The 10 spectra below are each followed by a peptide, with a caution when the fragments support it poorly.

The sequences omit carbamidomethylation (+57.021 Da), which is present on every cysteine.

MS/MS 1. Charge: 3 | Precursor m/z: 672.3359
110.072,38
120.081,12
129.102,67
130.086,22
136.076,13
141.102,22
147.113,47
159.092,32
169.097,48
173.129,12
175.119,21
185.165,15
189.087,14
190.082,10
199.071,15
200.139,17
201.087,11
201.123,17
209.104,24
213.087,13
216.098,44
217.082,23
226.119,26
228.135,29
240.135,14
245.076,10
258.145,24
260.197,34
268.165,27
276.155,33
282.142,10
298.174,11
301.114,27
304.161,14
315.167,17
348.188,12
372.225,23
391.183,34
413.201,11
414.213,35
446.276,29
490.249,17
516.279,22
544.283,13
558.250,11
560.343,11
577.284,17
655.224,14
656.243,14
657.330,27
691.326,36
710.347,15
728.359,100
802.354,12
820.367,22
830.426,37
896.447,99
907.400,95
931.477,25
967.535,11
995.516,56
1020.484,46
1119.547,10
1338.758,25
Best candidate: KQN[Deamidated]GEVAPAVLSENSVDEK (almost certain)
PTMs: deamidation on N3
Chemical formula: C84H139N23O34
Mass error: +0.2 ppm
Observed mass: 2013.986 Da
Peak assignments: 728.359 is b7, 896.447 is b9, 907.400 is y8, 129.102 is y1-H2O, 995.516 is b10, 169.097 is int. AP, 147.113 is y1, 1020.484 is y9, 691.326 is y6, 391.183 is y3, 276.155 is y2, 268.165 is int. VAP, 301.114 is int. QN[Deamidated]G, 258.145 is y2-H2O, 217.082 is int. SE, 820.367 is y7, 141.102 is int. AP-CO, 130.086 is y1-NH3, 577.284 is y5, 201.123 is int. LS, 490.249 is y4, 199.071 is int. SE-H2O, 710.347 is b7-H2O, 240.135 is b2-NH3, 189.087 is int. SE-CO, 173.129 is int. LS-CO, 120.081 is b2-H2O 2+, 802.354 is y7-H2O, 558.250 is b5, 1119.547 is y10, 245.076 is int. DE

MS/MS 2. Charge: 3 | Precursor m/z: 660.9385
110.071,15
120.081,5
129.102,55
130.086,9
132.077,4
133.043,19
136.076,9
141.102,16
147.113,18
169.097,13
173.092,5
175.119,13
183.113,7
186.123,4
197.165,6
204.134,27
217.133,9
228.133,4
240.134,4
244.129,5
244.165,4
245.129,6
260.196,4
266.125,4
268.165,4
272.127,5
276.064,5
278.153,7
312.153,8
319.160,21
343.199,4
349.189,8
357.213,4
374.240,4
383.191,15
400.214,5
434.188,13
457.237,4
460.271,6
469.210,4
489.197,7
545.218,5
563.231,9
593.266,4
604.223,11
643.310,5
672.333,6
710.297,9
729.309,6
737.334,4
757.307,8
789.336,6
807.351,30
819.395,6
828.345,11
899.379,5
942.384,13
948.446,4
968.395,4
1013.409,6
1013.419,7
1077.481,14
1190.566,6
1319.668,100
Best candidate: APAYHQCANCPFEDN[Deamidated]GK picked at isotope +1 (more likely than not)
Observed mass: 1979.794 Da (M+1 peak)
Peak assignments: 129.102 is y1-H2O, 807.351 is y7, 204.134 is y2, 319.160 is y3, 133.043 is immonium C(cam), 147.113 is y1, 141.102 is a2, 110.071 is immonium H, 169.097 is b2, 434.188 is y4, 828.345 is b7, 604.223 is int. PFEDN[Deamidated], 710.297 is y6, 130.086 is y1-NH3, 136.076 is immonium Y, 563.231 is y5, 757.307 is int. PAYHQC, 489.197 is int. PFED, 1013.419 is b9, 789.336 is y7-H2O, 120.081 is immonium F, 899.379 is b8, 545.218 is y5-H2O, 240.134 is b3, 186.123 is y2-H2O

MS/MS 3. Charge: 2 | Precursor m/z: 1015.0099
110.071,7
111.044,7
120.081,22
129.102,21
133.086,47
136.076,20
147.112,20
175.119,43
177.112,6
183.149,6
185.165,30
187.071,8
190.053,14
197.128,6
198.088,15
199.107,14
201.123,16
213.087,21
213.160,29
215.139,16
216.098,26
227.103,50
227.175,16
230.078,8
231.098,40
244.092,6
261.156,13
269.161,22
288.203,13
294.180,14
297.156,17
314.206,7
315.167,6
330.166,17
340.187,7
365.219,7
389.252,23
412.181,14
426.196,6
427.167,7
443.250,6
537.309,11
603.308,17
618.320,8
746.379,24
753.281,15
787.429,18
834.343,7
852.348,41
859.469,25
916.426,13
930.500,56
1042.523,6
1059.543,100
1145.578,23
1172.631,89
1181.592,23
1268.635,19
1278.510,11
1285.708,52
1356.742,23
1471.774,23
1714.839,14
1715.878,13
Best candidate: GGTVDQDALIEALQNN[Deamidated]TIR (more likely than not) / GGTVDQDALIEALQN[Deamidated]NTIR (less likely)
These differ only in where the modification sits.
Observed mass: 2028.005 Da
Peak assignments for the first candidate: 1059.543 is y9, 1172.631 is y10, 930.500 is y8, 1285.708 is y11, 175.119 is y1, 216.098 is b3, 859.469 is y7, 746.379 is y6, 1471.774 is y13, 389.252 is y3, 1356.742 is y12, 297.156 is b4-H2O, 330.166 is int. N[Deamidated]TI, 215.139 is int. TI, 201.123 is int. TV, 227.175 is int. LI, 198.088 is b3-H2O, 412.181 is b5-H2O, 288.203 is y2, 618.320 is y5, 187.071 is int. DA, 230.078 is int. NN[Deamidated], 244.092 is int. DQ, 315.167 is b4, 1042.523 is y9-NH3, 197.128 is int. TI-H2O

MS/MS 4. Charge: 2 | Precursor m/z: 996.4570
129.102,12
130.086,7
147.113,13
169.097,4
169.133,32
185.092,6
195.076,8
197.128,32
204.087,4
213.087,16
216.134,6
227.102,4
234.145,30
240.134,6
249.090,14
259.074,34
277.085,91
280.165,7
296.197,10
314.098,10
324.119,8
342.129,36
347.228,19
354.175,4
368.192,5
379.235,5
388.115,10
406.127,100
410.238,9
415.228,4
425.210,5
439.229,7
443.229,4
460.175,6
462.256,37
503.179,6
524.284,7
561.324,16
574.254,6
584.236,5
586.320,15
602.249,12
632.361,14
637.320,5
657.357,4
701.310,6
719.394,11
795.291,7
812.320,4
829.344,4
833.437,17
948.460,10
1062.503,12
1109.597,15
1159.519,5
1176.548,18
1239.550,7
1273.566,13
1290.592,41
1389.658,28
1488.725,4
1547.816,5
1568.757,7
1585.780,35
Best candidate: M[Oxidation]EEPVVNNNDNSAVDLSK picked at isotope +1 (almost certain)
PTMs: oxidation on M1
Chemical formula: C80H131N23O34S
Observed mass: 1990.899 Da (M+1 peak)
Peak assignments: 406.127 is b3, 277.085 is b2, 1290.592 is y12, 462.256 is y4, 342.129 is b3-CH4SO, 1585.780 is y15, 259.074 is b2-H2O, 197.128 is int. PV, 169.133 is int. PV-CO, 234.145 is y2, 1389.658 is y13, 347.228 is y3, 1176.548 is y11, 833.437 is y8, 561.324 is y5, 213.087 is b2-CH4SO, 249.090 is a2, 632.361 is y6, 147.113 is y1, 1273.566 is y12-NH3, 1062.503 is y10, 602.249 is b5, 129.102 is y1-H2O, 719.394 is y7, 388.115 is b3-H2O, 948.460 is y9, 296.197 is int. PVV, 410.238 is int. PVVN, 1568.757 is y15-NH3, 524.284 is int. PVVNN, 130.086 is y1-NH3, 216.134 is y2-H2O, 701.310 is b6, 574.254 is a5, 503.179 is b4, 637.320 is b6-CH4SO, 1159.519 is y11-NH3, 584.236 is b5-H2O, 227.102 is int. EP, 1488.725 is y14

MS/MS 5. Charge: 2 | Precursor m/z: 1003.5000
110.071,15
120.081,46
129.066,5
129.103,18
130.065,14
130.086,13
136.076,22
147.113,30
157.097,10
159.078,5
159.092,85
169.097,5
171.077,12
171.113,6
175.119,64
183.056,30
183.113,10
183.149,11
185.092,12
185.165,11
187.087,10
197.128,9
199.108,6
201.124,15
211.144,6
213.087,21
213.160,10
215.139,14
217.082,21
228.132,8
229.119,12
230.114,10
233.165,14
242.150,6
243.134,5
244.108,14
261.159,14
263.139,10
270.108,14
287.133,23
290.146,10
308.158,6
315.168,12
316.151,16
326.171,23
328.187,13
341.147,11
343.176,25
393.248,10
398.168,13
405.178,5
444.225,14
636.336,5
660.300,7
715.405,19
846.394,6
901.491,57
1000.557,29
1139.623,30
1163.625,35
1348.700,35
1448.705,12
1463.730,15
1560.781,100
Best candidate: VGWTPDGQYVWAQLLDR picked at isotope +2 (highly likely)
PTMs: none
Chemical formula: C93H134N24O26
Observed mass: 2004.985 Da (M+2 peak)
Peak assignments: 1560.781 is y13, 159.092 is immonium W, 175.119 is y1, 901.491 is y7, 1163.625 is y9, 1348.700 is y11, 1000.557 is y8, 343.176 is b3, 136.076 is immonium Y, 213.087 is int. PD, 715.405 is y6, 129.103 is a2, 201.124 is int. LD-CO, 1463.730 is y12, 244.108 is int. GW, 444.225 is b4, 270.108 is int. PDG, 398.168 is int. PDGQ, 229.119 is int. LD, 185.092 is int. PD-CO, 157.097 is b2, 290.146 is y2, 263.139 is int. YV, 660.300 is int. PDGQYV, 199.108 is int. TP, 171.113 is int. TP-CO, 242.150 is int. QL

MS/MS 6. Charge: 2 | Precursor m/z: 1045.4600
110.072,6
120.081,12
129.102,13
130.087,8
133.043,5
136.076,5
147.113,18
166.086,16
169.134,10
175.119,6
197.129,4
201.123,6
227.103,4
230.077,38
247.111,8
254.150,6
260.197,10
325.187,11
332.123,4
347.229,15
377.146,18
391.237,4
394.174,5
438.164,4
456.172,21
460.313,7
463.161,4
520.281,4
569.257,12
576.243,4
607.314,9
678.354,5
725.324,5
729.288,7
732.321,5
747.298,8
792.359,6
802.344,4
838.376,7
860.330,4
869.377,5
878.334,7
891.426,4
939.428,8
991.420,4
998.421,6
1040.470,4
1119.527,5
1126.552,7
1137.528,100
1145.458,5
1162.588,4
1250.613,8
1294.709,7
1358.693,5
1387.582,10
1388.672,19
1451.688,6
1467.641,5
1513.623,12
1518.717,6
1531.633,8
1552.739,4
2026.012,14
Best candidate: DNFCTSNIPTTCASEMLK picked at isotope +1 (almost certain)
PTMs: only the fixed ones
Chemical formula: C85H137N23O32S3
Observed mass: 2088.905 Da (M+1 peak)
Peak assignments: 1137.528 is y10, 230.077 is b2, 147.113 is y1, 377.146 is b3, 129.102 is y1-H2O, 120.081 is immonium F, 325.187 is int. NIP, 260.197 is y2, 607.314 is y5, 939.428 is y8, 130.087 is y1-NH3, 1250.613 is y11, 838.376 is y7, 1451.688 is y13, 1119.527 is y10-H2O, 133.043 is immonium C(cam), 678.354 is y6, 391.237 is y3, 463.161 is int. CTSN, 1040.470 is y9, 1552.739 is y14, 520.281 is y4

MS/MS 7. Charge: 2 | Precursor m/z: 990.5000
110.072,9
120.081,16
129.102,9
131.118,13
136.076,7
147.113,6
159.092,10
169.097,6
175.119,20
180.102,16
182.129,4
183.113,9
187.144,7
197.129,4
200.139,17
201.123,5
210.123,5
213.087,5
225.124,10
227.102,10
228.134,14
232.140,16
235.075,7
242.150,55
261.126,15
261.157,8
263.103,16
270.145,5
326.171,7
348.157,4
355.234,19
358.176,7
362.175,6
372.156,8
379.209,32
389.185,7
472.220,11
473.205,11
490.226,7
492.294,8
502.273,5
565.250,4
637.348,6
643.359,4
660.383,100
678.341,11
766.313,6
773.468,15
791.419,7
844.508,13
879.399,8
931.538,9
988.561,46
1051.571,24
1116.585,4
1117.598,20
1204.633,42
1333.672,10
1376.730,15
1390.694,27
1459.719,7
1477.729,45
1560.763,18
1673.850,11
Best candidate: IQLM[Oxidation]SGESEGSALPAIFGR picked at isotope +1 (almost certain)
PTMs: oxidation on M4
Chemical formula: C85H139N23O29S
Observed mass: 1978.985 Da (M+1 peak)
Peak assignments: 660.383 is y6, 242.150 is b2, 988.561 is y10, 1477.729 is y15, 1204.633 is y12, 379.209 is y3, 1390.694 is y14, 175.119 is y1, 1117.598 is y11, 355.234 is b3, 1560.763 is y16-CH4SO, 232.140 is y2, 120.081 is immonium F, 773.468 is y7, 261.126 is int. LM[Oxidation], 844.508 is y8, 1673.850 is y17-CH4SO, 225.124 is b2-NH3, 1333.672 is y13, 931.538 is y9, 492.294 is y4, 389.185 is int. QLM[Oxidation], 235.075 is int. M[Oxidation]S, 1459.719 is y15-H2O, 169.097 is int. PA, 502.273 is b4, 643.359 is y6-NH3, 348.157 is int. LM[Oxidation]S

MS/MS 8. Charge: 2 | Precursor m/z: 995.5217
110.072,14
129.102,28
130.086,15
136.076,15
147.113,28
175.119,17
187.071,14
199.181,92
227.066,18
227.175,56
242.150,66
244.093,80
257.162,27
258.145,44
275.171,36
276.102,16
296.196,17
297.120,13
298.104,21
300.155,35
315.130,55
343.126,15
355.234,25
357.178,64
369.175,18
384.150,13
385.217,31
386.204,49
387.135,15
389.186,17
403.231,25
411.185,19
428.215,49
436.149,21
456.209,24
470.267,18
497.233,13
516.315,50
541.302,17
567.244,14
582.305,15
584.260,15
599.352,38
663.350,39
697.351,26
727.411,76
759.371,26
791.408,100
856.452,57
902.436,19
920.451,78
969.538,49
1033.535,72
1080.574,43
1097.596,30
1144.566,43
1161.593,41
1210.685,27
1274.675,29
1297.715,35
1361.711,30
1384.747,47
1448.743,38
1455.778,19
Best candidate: ILQDASSLQLEGAM[Oxidation]LQQK picked at isotope +1 (almost certain)
PTMs: oxidation on M14
Chemical formula: C84H145N23O30S
Observed mass: 1989.029 Da (M+1 peak)
Peak assignments: 791.408 is y7, 199.181 is a2, 244.093 is int. QD, 920.451 is y8, 727.411 is y7-CH4SO, 1033.535 is y9, 242.150 is int. LQ, 357.178 is int. LQD, 856.452 is y8-CH4SO, 227.175 is b2, 315.130 is int. QDA, 516.315 is y4, 428.215 is int. LQDA, 386.204 is y3-NH3, 969.538 is y9-CH4SO, 1384.747 is y13-CH4SO, 258.145 is y2-NH3, 1144.566 is y10-NH3, 1161.593 is y10, 663.350 is y5, 599.352 is y5-CH4SO, 1448.743 is y13, 275.171 is y2, 1297.715 is y12-CH4SO, 300.155 is int. LEG, 385.217 is y3-H2O, 1097.596 is y10-CH4SO, 1361.711 is y12, 1274.675 is y11, 129.102 is y1-H2O, 147.113 is y1, 1210.685 is y11-CH4SO, 257.162 is y2-H2O, 697.351 is b7-H2O, 355.234 is b3, 403.231 is y3, 902.436 is y8-H2O, 1455.778 is y14-CH4SO, 541.302 is b5, 389.186 is int. M[Oxidation]LQ, 276.102 is int. GAM[Oxidation], 130.086 is y1-NH3, 187.071 is int. DA

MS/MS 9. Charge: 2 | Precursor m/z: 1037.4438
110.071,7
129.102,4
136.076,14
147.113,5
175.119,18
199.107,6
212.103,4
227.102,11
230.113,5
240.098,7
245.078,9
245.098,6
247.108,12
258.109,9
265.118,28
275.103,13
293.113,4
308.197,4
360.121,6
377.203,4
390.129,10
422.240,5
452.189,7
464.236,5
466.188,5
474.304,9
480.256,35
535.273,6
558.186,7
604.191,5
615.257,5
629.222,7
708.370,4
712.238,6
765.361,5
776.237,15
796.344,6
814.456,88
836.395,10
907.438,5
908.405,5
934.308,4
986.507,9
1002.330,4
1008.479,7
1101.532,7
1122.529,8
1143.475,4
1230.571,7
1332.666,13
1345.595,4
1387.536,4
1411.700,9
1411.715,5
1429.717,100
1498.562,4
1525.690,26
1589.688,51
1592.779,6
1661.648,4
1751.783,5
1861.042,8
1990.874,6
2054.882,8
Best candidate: QEPEPM[Oxidation]DEDGDPGWTVVR picked at isotope +1 (highly likely)
PTMs: oxidation on M6
Chemical formula: C87H129N23O34S
Observed mass: 2072.873 Da (M+1 peak)
Peak assignments: 814.456 is y7, 1589.688 is y14, 1525.690 is y14-CH4SO, 175.119 is y1, 258.109 is b2, 986.507 is y9, 474.304 is y4, 1101.532 is y10, 240.098 is b2-H2O, 1230.571 is y11, 360.121 is int. PM[Oxidation]D, 1751.783 is y16-CH4SO, 230.113 is a2, 604.191 is int. PM[Oxidation]DED, 466.188 is b4-H2O, 908.405 is y16 2+, 1345.595 is y12

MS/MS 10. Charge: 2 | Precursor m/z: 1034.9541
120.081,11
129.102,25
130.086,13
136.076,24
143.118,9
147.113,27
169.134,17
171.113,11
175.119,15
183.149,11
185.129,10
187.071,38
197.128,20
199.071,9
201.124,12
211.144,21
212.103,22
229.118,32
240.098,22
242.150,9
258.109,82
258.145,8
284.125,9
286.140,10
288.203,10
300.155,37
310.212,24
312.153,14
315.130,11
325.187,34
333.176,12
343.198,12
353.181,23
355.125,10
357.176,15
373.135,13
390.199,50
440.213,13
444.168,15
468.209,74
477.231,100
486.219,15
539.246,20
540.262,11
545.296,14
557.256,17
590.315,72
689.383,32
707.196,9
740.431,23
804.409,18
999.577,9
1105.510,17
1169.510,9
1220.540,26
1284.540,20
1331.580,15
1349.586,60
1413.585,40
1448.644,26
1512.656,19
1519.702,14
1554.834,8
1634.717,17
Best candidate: EGALDAVEDW[Dioxidation]M[Oxidation]DVLSGGEK (highly likely)
PTMs: dioxidation on W10 and oxidation on M11
Chemical formula: C86H133N21O36S
Mass error: -0.3 ppm
Observed mass: 2067.894 Da
Peak assignments: 477.231 is y5, 258.109 is b3, 468.209 is b5-H2O, 590.315 is y6, 1349.586 is y12-CH4SO, 390.199 is y4, 1413.585 is y12, 187.071 is b2, 300.155 is int. ALD, 689.383 is y7, 229.118 is int. LD, 147.113 is y1, 1220.540 is y11-CH4SO, 129.102 is y1-H2O, 353.181 is b4-H2O, 240.098 is b3-H2O, 539.246 is b6-H2O, 1284.540 is y11, 1512.656 is y13, 804.409 is y8, 557.256 is b6, 1105.510 is y10-CH4SO, 1634.717 is y15-CH4SO, 357.176 is int. GALD, 486.219 is b5, 130.086 is y1-NH3, 333.176 is y3, 201.124 is int. LS, 171.113 is int. AV, 185.129 is int. AL, 286.140 is int. DAV, 1169.510 is y10, 143.118 is int. AV-CO, 242.150 is int. GAL, 258.145 is y2-H2O

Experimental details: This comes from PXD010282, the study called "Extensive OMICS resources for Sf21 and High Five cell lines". Species listed for the study: Spodoptera frugiperda and Trichoplusia ni. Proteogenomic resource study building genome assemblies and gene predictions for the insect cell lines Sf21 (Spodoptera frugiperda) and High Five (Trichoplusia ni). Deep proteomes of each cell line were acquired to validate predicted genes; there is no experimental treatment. Digestion protease: trypsin. Note that fragments of known charge are reported as if singly charged.